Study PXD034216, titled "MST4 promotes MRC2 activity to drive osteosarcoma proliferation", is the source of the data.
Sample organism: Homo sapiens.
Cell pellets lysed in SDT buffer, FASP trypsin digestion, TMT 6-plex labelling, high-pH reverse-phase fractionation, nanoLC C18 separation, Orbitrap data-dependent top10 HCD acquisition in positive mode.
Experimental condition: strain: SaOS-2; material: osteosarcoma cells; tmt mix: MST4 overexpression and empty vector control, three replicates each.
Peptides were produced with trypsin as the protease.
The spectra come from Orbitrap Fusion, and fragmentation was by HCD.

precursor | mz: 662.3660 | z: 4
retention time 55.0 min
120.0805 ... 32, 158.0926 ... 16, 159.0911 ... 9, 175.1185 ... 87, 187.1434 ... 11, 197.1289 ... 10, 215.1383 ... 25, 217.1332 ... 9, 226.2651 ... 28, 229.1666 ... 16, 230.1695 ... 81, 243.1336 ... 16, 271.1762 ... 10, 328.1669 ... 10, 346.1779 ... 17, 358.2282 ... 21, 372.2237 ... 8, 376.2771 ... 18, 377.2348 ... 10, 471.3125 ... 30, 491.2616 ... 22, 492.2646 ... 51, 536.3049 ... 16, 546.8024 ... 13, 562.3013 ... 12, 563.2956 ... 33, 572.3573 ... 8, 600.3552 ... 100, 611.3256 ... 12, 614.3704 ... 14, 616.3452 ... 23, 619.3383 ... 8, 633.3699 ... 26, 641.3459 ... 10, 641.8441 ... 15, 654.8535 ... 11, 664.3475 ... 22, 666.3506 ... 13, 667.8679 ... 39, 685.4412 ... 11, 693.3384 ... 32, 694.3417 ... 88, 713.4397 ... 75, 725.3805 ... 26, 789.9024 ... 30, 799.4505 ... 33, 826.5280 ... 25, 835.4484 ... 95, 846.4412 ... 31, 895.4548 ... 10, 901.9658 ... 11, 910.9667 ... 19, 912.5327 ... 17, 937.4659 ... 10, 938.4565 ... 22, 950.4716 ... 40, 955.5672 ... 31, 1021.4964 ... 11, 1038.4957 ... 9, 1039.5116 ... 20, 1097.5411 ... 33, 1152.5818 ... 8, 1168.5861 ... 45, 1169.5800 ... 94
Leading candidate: [TMT6plex]-QIEILELEDLEK[TMT6plex]EC[Carbamidomethyl]SLAR (near certain)
Modified residues: a TMT 6/10/11-plex tag on the N-terminus, a TMT 6/10/11-plex tag on K12 and carbamidomethylation on C14
Calculated mass: 2645.4352 Da
Precursor mass error: -0.1 ppm
Intensity explained: 40%
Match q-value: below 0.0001
Source protein: Nuclear pore complex protein Nup160 (NUP160, Q12769)
Species: Homo sapiens
Precursor neutral mass: 2645.435 Da
Residues whose order the peaks leave open: K12-A17
What each peak is:
120.0805 ... 32 "n/a", 158.0926 ... 16 "y1-NH3+", 159.0911 ... 9 "n/a", 175.1185 ... 87 "y1+", 187.1434 ... 11 "n/a", 197.1289 ... 10 "n/a", 215.1383 ... 25 "n/a", 217.1332 ... 9 "n/a", 226.2651 ... 28 "n/a", 229.1666 ... 16 "n/a", 230.1695 ... 81 "intact tag", 243.1336 ... 16 "n/a", 271.1762 ... 10 "n/a", 328.1669 ... 10 "n/a", 346.1779 ... 17 "n/a", 358.2282 ... 21 "b1+", 372.2237 ... 8 "n/a", 376.2771 ... 18 "n/a", 377.2348 ... 10 "n/a", 471.3125 ... 30 "b2+", 491.2616 ... 22 "n/a", 492.2646 ... 51 "n/a", 536.3049 ... 16 "n/a", 546.8024 ... 13 "y7++", 562.3013 ... 12 "n/a", 563.2956 ... 33 "n/a", 572.3573 ... 8 "a3+", 600.3552 ... 100 "b3+", 611.3256 ... 12 "y8++", 614.3704 ... 14 "n/a", 616.3452 ... 23 "int(EK[TMT6plex]E)", 619.3383 ... 8 "n/a", 633.3699 ... 26 "n/a", 641.3459 ... 10 "n/a", 641.8441 ... 15 "n/a", 654.8535 ... 11 "n/a", 664.3475 ... 22 "n/a", 666.3506 ... 13 "n/a", 667.8679 ... 39 "y9++", 685.4412 ... 11 "a4+", 693.3384 ... 32 "n/a", 694.3417 ... 88 "n/a", 713.4397 ... 75 "b4+", 725.3805 ... 26 "y10++", 789.9024 ... 30 "y11++", 799.4505 ... 33 "n/a", 826.5280 ... 25 "b5+", 835.4484 ... 95 "n/a", 846.4412 ... 31 "y12++", 895.4548 ... 10 "n/a", 901.9658 ... 11 "y13-H2O++", 910.9667 ... 19 "y13++", 912.5327 ... 17 "n/a", 937.4659 ... 10 "n/a", 938.4565 ... 22 "n/a", 950.4716 ... 40 "n/a", 955.5672 ... 31 "b6+", 1021.4964 ... 11 "n/a", 1038.4957 ... 9 "n/a", 1039.5116 ... 20 "n/a", 1097.5411 ... 33 "n/a", 1152.5818 ... 8 "n/a", 1168.5861 ... 45 "n/a", 1169.5800 ... 94 "n/a"